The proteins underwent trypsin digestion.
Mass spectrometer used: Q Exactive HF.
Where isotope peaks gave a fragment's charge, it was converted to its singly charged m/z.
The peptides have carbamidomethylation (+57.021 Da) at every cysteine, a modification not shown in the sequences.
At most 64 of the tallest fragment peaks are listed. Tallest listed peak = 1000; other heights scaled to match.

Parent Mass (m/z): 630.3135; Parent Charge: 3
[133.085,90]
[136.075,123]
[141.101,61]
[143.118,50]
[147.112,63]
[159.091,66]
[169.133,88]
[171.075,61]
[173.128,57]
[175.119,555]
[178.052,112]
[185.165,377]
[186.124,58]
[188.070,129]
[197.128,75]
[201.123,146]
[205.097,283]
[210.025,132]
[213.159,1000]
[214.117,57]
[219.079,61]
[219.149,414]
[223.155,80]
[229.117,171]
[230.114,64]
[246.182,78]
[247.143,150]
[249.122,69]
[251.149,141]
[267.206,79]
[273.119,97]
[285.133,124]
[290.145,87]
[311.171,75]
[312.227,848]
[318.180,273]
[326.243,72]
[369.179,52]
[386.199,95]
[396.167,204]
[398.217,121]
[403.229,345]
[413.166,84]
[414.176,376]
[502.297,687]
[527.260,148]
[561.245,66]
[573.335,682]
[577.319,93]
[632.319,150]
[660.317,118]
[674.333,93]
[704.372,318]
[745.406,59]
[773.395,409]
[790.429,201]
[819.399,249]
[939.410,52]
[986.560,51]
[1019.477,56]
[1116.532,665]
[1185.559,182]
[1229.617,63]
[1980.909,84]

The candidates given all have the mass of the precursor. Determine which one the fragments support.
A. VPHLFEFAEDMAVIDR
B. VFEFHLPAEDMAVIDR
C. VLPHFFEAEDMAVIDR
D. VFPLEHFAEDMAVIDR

B

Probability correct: 99%
Fragment matches:
  213.159 internal-VI
  502.297 y4
  573.335 y5
  1116.532 y10
  175.119 y1
  219.149 a2
  773.395 b6
  185.165 internal-VI-CO
  414.176 internal-EFH
  403.229 y3
  704.372 y6
  819.399 y7
  396.167 internal-EFH-H2O
  1185.559 b10
  229.117 internal-ID
  632.319 a5
  247.143 b2
  527.260 internal-EFHL
  201.123 internal-ID-CO
  251.149 internal-HL
  285.133 internal-FH
  398.217 internal-FHL
  660.317 b5
  273.119 y2-NH3
  386.199 y3-NH3
  290.145 y2
  413.166 internal-PAED
  223.155 internal-HL-CO
  561.245 internal-FEFH
  1229.617 y11
  745.406 a6
  1019.477 y9